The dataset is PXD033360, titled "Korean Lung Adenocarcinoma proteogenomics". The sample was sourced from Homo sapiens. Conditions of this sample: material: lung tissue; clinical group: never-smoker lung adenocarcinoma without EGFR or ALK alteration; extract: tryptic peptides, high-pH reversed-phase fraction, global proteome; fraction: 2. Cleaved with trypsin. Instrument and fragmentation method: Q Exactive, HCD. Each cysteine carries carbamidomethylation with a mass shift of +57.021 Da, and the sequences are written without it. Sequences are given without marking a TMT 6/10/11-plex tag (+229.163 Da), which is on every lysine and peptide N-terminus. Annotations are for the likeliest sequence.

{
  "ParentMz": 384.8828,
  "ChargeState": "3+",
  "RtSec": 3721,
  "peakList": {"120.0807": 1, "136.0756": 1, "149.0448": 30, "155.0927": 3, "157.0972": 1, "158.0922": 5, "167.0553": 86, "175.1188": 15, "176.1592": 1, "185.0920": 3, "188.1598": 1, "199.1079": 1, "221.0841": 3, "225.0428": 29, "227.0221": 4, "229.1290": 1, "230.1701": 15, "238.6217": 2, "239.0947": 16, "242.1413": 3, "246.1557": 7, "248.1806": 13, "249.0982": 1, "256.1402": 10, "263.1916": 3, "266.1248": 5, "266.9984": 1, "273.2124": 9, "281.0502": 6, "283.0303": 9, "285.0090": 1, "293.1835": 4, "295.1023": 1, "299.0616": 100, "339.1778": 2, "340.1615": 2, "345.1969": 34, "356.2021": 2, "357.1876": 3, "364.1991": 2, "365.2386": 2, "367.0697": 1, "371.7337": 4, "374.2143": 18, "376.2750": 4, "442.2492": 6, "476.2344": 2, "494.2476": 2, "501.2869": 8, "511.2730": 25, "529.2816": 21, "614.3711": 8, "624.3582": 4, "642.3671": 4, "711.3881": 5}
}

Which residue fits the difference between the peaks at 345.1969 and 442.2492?
The gap is 97.0523, which matches proline (P), residue mass 97.0528.

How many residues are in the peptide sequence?
A total of 8 residues.

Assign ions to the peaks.
y1 +R = 175.1188, y2 +A = 246.1557, y3 +Q = 374.2143, y4 +H = 511.2730, y4^2 = 256.1402, y5 +I = 624.3582, y6 +S = 711.3881, y6^2 = 356.2021, b1 +D = 345.1969, b2 +P = 442.2492, b3 +S = 529.2816, b4 +I = 642.3671, y1-NH3 = 158.0922, y2-NH3 = 229.1290, y3-NH3 = 357.1876, y4-NH3 = 494.2476, a3 = 501.2869, a4 = 614.3711, tag ion = 230.1701

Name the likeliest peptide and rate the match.
DPSIHQAR, very strong

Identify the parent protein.
Tetratricopeptide repeat protein 1 (TTC1, Q99614), residues 219 to 226.

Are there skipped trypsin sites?
No site was missed.